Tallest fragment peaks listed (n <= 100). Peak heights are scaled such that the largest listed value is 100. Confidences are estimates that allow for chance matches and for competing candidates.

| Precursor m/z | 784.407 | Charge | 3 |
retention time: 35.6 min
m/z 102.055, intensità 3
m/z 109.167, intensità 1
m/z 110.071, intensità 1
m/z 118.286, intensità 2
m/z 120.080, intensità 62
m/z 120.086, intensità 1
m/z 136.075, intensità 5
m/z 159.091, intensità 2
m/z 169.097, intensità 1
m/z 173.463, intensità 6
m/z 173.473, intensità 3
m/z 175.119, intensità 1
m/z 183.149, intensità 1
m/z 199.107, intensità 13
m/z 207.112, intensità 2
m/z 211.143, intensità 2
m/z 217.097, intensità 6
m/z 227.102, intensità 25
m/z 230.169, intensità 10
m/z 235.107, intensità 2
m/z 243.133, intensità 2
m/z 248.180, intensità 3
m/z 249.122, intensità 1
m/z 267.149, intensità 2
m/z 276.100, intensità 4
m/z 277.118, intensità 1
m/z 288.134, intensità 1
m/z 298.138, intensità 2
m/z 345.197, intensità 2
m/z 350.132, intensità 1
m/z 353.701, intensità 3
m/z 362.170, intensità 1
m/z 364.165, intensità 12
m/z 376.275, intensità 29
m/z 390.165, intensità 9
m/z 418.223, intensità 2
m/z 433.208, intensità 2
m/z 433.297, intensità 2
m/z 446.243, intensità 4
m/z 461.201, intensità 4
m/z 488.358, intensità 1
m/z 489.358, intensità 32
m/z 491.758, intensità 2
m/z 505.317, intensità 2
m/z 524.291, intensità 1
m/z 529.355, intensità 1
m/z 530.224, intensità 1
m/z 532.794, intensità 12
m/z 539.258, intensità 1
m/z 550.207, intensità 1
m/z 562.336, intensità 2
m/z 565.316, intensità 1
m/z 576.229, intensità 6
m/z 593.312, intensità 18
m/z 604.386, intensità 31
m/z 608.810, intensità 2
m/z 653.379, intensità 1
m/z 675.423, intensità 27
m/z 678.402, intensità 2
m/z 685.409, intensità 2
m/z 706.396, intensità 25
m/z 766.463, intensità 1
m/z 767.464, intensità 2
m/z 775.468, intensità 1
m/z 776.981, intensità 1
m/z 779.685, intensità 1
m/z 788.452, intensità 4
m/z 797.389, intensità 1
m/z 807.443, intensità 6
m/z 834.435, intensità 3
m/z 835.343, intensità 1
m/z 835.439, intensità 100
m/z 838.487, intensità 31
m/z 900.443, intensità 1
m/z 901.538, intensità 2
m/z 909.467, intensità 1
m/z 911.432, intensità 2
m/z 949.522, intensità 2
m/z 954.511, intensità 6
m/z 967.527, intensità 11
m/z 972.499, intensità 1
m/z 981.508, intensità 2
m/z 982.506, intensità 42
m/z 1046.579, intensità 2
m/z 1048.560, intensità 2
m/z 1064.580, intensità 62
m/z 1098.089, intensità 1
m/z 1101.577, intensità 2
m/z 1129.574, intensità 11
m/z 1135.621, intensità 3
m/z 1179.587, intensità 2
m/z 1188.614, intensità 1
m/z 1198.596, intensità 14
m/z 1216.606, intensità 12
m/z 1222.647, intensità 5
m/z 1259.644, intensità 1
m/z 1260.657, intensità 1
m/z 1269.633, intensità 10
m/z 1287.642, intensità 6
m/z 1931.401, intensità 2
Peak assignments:
y1+: 376.275
y2+: 489.358
y3+: 604.386
y4+: 675.423
y5+: 838.487
y6+: 967.527
y7+: 1064.580
y7++: 532.794
y8+: 1135.621
y9+: 1222.647
b1+: 345.197
b2+: 446.243
b3+: 593.312
b4+: 706.396
b5+: 835.439
b6+: 982.506
b7+: 1129.574
b8+: 1216.606
b9+: 1287.642
y6-H2O+: 949.522
y7-H2O+: 1046.579
b8-H2O+: 1198.596
b9-H2O+: 1269.633
a3+: 565.316
a4+: 678.402
a5+: 807.443
a6+: 954.511
a7+: 1101.577
a8+: 1188.614
a9+: 1259.644
int AP: 169.097
int PE-CO: 199.107
int FS-CO: 207.112
int FS-H2O: 217.097
int PE: 227.102
int FS: 235.107
int LE: 243.133
int TF: 249.122
int EF: 277.118
int APE: 298.138
int YAD: 350.132
int PEY: 390.165
int APEY: 461.201
int PEYAD: 576.229
E immonium: 102.055
F immonium: 120.080
Y immonium: 136.075
intact tag: 230.169
a9+ isotope: 1260.657
Best hit: [+229.1629]-DTFLEFFSAPEYADLK[+229.1629]
Estimated confidence: 99%
Formula: C106[13C]8H165N19[15N]2O32 | Monoisotopic mass: 2350.2139 Da | Intensity explained: 86% | Backbone bonds with an ion: 15 of 15 | Protein's organism: Chaetomium thermophilum | Stretches of unproven order: none

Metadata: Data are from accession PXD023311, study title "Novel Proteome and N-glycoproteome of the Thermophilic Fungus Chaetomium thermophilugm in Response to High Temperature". The sample originates from Thermochaetoides thermophila. Conditions of this sample: strain: CGMCC 3.17990; material: mycelium; medium: CCM medium; time: 3 days growth; temperature: 30, 50 and 55 °C mixed in one TMT set; fraction: 18. The proteins underwent trypsin digestion. Fragmentation: HCD; instrument: Q Exactive Plus.